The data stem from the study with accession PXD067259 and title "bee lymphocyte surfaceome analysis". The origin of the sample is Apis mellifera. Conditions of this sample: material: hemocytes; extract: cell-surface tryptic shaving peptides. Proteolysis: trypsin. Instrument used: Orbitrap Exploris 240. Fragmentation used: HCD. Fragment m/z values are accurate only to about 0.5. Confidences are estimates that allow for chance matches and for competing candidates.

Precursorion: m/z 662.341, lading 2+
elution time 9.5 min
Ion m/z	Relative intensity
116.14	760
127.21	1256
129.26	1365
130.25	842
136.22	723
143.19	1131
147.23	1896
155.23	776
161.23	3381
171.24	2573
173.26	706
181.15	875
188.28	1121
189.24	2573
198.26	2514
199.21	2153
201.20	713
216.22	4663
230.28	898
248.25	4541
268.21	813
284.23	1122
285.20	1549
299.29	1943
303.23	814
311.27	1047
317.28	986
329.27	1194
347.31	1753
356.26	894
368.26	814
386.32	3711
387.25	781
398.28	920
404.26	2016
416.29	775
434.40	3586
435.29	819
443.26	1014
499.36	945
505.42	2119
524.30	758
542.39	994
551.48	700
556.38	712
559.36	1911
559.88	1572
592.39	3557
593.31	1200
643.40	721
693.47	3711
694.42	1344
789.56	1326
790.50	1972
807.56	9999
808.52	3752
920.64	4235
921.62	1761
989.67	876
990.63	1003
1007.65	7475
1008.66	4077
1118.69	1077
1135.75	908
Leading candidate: TSQSINTSASVTK
Assignment confidence: 0.99
Elemental formula: C53H94N16O23
Calculated monoisotopic mass: 1322.6678 Da
Matched intensity: 70%
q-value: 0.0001
Protein: Uncharacterized protein LOC725061 (LOC725061, A0A7M7LKI9)
Taxon: Apis mellifera
Explained peaks: 129.26 (y1-H2O); 147.23 (y1); 161.23 (a2); 171.24 (b2-H2O); 189.24 (b2); 230.28 (y2-H2O); 248.25 (y2); 299.29 (b3-H2O); 317.28 (b3); 347.31 (y3); 386.32 (b4-H2O); 404.26 (b4); 416.29 (y4-H2O); 434.40 (y4); 435.29 (y4 isotope); 499.36 (b5-H2O); 505.42 (y5); 592.39 (y6); 593.31 (y6 isotope); 693.47 (y7); 694.42 (y7 isotope); 789.56 (y8-H2O); 790.50 (y8-NH3); 807.56 (y8); 808.52 (y8 isotope); 920.64 (y9); 921.62 (y9 isotope); 989.67 (y10-H2O); 990.63 (y10-NH3); 1007.65 (y10); 1008.66 (y10 isotope); 1118.69 (y11-NH3); 1135.75 (y11)